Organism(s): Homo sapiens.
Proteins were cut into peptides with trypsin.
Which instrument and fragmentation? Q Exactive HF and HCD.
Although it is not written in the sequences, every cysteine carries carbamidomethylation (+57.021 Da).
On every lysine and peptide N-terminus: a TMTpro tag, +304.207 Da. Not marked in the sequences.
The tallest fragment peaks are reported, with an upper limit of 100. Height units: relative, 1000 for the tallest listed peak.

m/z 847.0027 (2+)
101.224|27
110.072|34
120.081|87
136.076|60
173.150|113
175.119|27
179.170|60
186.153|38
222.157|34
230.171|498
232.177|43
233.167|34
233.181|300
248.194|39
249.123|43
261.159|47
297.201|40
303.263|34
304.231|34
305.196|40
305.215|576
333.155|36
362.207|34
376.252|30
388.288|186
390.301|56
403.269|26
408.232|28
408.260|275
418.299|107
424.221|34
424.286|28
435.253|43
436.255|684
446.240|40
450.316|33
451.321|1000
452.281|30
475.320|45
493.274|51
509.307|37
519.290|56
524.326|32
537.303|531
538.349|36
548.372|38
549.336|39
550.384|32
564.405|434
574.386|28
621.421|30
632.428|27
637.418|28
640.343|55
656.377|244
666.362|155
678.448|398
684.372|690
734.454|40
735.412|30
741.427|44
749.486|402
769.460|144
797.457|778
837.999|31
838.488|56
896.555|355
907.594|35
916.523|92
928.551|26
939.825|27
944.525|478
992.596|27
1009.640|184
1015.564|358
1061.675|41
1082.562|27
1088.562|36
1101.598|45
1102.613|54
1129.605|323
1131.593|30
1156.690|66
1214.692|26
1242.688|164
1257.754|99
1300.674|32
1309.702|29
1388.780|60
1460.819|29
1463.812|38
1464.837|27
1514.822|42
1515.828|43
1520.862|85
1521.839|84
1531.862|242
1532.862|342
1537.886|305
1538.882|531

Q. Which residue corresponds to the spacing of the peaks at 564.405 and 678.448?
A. Peak-to-peak difference 114.043; matches asparagine (N), residue mass 114.043.

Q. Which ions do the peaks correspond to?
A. [(120.081, "imm(F)"), (233.167, "int FL-CO"), (249.123, "int TF"), (261.159, "int FL"), (305.215, "whole tag"), (333.155, "int FAN"), (362.207, "int TFL"), (408.260, "a1"), (436.255, "b1"), (446.240, "int LFAN"), (451.321, "y1"), (509.307, "a2"), (519.290, "b2-H2O"), (537.303, "b2"), (564.405, "y2"), (656.377, "a3"), (666.362, "b3-H2O"), (678.448, "y3"), (684.372, "b3"), (749.486, "y4"), (769.460, "a4"), (797.457, "b4"), (837.999, "precursor-H2O++"), (838.488, "precursor-NH3++"), (896.555, "y5"), (944.525, "b5"), (1009.640, "y6"), (1015.564, "b6"), (1129.605, "b7"), (1214.692, "a8"), (1242.688, "b8"), (1257.754, "y8")]

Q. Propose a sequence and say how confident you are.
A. MTFLFANLK (confident, 99%)

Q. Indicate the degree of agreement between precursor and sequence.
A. Referenced to the computed m/z of 847.0038, the error is -1.3 ppm.

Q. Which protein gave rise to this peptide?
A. TBC1 domain family member 9 (TBC1D9, Q6ZT07), residues 378 to 386; the same sequence is also encoded elsewhere (other genes: 1).

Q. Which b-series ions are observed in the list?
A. b1, b2, b3, b4, b5, b6, b7 and b8.

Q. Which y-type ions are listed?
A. y1, y2, y3, y4, y5, y6 and y8.